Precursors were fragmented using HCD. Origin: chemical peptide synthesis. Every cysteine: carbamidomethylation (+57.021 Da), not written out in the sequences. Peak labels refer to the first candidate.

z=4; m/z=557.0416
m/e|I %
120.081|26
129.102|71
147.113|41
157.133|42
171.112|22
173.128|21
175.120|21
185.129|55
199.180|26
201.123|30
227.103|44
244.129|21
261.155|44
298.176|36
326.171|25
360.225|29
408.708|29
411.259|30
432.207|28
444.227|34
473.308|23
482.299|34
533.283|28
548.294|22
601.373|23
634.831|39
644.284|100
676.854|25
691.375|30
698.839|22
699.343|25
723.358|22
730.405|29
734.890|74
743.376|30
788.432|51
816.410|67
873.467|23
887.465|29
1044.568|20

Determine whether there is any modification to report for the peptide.
No, none.

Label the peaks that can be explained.
y1 +K 147.113, y2 +N 261.155, y3 +V 360.225, y4 +L 473.308, y5 +Q 601.373, y6 +E 730.405, y9 +SQV 1044.568, y11^2 +SH 634.831, y12^2 +I 691.375, y13^2 +S 734.890, b4 432.207, b6 +PD 644.284, b13^2 698.839, y1-H2O 129.102, y2-NH3 244.129, PDL internal 326.171, b13^2 M+1 699.343

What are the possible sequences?
1. SKESPDLSISHSQVEQLVNK (0.99)

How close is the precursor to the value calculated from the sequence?
Theoretical m/z = 557.0407, thus error = +1.7 ppm.